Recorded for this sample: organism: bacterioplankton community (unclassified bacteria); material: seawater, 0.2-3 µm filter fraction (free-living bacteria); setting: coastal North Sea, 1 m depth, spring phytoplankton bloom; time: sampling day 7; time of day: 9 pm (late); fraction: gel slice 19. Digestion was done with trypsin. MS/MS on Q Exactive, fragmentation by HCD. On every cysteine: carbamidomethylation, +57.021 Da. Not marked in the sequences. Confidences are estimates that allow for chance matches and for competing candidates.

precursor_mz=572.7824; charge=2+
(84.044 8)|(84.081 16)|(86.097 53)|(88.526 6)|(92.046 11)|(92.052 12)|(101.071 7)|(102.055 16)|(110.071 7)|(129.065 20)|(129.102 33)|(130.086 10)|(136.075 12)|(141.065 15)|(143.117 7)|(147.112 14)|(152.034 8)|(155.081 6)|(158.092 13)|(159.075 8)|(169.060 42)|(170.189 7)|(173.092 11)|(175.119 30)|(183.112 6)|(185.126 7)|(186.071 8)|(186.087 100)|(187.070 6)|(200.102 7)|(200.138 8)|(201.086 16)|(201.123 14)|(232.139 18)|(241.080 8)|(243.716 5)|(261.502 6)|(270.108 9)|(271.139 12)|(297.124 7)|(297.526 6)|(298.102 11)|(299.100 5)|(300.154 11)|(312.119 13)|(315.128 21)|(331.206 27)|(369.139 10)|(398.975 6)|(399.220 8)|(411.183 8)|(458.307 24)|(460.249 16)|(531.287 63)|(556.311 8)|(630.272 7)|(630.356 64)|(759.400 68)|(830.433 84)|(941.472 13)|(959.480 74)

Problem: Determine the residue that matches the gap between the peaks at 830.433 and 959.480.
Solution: The difference is 129.047, which corresponds to glutamate (E), residue mass 129.043.

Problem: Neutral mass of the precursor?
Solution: M = (m/z − 1.00728) × 2 = 1143.550 Da.

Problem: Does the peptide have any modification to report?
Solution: No, none.

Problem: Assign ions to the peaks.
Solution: y(1) 175.119, y(2) 232.139, y(3) 331.206, y(4) 460.249, y(5) 531.287, y(6) 630.356, y(7) 759.400, y(8) 830.433, y(9) 959.480, b(2) 186.087, b(3) 315.128, y(9)-H2O 941.472, b(2)-NH3 169.060, b(3)-H2O 297.124, b(3)-NH3 298.102, b(4)-NH3 369.139, a(2) 158.092, internal EA-CO 173.092, internal EA 201.086, internal AEV 300.154, internal VAEV 399.220, imm E-H2O 84.044, imm Q 101.071, imm E 102.055

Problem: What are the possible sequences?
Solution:
#1 GQEAEVAEVGR (0.99)

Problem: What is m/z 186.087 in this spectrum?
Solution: The ion at m/z 186.087 is b(2), corresponding to the first 2 residues (GQ), charge 1+.

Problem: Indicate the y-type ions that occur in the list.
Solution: y1, y2, y3, y4, y5, y6, y7, y8 and y9.

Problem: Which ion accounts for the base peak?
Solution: m/z 186.087 represents b(2), namely the first 2 residues (GQ), charge 1+.